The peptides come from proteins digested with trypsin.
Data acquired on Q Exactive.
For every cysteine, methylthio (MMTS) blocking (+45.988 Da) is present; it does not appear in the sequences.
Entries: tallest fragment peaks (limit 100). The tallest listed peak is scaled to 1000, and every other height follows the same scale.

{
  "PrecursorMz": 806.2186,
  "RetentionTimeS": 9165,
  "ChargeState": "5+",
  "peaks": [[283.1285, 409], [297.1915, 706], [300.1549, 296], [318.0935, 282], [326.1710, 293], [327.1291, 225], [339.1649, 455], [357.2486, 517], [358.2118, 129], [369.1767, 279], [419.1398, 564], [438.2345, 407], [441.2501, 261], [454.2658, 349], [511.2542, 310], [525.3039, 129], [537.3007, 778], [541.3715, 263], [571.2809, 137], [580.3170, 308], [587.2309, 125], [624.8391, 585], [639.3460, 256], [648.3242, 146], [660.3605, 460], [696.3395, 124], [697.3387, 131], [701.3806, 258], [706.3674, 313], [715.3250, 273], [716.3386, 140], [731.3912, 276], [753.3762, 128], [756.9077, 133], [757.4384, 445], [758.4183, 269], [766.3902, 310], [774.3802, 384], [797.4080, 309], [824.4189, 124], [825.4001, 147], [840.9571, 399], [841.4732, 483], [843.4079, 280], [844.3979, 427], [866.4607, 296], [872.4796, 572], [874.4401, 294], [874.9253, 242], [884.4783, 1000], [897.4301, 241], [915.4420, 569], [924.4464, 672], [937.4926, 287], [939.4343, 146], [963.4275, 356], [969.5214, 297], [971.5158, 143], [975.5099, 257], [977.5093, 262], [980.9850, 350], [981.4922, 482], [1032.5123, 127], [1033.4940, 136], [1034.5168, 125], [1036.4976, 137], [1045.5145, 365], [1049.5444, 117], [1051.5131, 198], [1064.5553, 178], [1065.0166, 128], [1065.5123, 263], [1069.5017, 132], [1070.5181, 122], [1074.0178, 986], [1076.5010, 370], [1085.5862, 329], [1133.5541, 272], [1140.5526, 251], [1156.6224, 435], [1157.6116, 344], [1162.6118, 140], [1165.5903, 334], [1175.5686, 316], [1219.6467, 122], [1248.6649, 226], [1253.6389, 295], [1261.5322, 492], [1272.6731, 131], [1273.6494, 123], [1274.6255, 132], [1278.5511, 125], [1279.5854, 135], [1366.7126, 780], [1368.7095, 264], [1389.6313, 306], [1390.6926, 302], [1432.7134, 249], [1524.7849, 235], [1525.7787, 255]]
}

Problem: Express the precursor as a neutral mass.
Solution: M = (m/z − 1.00728) × 5 = 4026.057 Da.

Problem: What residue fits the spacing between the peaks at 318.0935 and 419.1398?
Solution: The observed gap, 101.0463, agrees with the residue mass of threonine (T), 101.0477.

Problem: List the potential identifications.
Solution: SDDTPAKPSSSGMKPFLTLEGISAPLDKANVDTDAIIPK [99%]

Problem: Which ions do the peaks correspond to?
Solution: y3 = 357.2486 | y5 = 541.3715 | y7 = 757.4384 | y8 = 872.4796 | y10 = 1085.5862 | y11 = 1156.6224 | y14 2+ = 756.9077 | y15 3+ = 537.3007 | y16 2+ = 840.9571 | y17 2+ = 884.4783 | y19 2+ = 969.5214 | b3 = 318.0935 | b4 = 419.1398 | b6 = 587.2309 | b7 = 715.3250 | b13 = 1261.5322 | b14 = 1389.6313 | b18 2+ = 924.4464 | b19 2+ = 980.9850 | b20 2+ = 1045.5145 | b20 3+ = 697.3387 | b21 2+ = 1074.0178 | b21 3+ = 716.3386 | b29 3+ = 981.4922 | b18-H2O 2+ = 915.4420 | b20-H2O 2+ = 1036.4976 | b21-H2O 2+ = 1065.0166 | b21-NH3 2+ = 1065.5123 | int(PAK) = 297.1915 | int(LEG) = 300.1549 | int(PLD) = 326.1710 | int(PFL) = 358.2118 | int(PLDK) = 454.2658 | int(PLDKA) = 525.3039 | int(PLDKAN) = 639.3460 | int(PFLTLE) = 701.3806

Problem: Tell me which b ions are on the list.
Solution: b3, b4, b6, b7, b13, b14, b18, b19, b20, b21 and b29.